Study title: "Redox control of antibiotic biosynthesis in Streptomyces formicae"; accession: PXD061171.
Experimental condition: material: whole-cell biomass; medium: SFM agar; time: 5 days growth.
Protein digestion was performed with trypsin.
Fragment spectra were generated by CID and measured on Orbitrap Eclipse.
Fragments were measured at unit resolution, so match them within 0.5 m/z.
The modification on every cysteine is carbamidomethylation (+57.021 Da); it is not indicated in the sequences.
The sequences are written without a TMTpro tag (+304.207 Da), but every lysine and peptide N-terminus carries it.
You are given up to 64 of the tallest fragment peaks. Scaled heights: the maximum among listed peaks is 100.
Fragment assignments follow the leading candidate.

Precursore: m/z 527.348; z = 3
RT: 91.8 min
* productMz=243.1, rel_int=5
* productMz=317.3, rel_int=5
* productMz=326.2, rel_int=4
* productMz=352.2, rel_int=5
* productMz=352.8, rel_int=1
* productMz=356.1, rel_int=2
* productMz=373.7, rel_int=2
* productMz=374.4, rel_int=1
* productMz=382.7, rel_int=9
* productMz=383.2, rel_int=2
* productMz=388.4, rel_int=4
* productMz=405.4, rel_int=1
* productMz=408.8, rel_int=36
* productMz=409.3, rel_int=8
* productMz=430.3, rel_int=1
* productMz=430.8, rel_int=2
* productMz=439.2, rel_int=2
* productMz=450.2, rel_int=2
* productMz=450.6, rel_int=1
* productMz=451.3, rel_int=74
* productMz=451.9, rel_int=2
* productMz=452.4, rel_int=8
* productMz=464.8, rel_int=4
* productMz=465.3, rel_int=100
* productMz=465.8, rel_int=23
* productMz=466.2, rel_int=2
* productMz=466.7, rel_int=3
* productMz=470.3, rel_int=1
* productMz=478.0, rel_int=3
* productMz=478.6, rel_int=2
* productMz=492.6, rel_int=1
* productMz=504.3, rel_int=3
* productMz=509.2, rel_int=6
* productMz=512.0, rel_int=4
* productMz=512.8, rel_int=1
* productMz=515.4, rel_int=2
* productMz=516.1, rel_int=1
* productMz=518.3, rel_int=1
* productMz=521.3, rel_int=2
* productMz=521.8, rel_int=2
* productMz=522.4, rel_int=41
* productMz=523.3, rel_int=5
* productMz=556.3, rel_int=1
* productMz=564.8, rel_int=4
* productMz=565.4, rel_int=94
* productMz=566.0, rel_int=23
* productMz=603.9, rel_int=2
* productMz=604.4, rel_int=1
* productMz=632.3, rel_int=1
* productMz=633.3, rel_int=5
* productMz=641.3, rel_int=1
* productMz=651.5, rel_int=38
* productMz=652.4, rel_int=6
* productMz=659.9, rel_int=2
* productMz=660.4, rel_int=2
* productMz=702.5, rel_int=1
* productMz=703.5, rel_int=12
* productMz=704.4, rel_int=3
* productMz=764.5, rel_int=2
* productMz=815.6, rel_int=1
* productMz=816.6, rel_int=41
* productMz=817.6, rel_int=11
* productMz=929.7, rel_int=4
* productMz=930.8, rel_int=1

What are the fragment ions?
451.3 is y1 | 522.4 is y2 | 651.5 is y3 | 326.2 is y3++ | 764.5 is y4 | 382.7 is y4++ | 439.2 is y5++ | 703.5 is b4 | 352.2 is b4++ | 816.6 is b5 | 408.8 is b5++ | 929.7 is b6 | 465.3 is b6++ | 565.4 is b8++ | 504.3 is y2-H2O | 633.3 is y3-H2O | 523.3 is y2 isotope | 652.4 is y3 isotope | 704.4 is b4 isotope | 817.6 is b5 isotope | 930.8 is b6 isotope

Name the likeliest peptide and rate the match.
LTLALIEAK (almost certain, 99%)

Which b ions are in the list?
b4, b5, b6 and b8.

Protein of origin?
Ribonuclease J (rnj, A0A291QGQ4), residues 110 to 118.

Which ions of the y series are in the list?
y1, y2, y3, y4 and y5.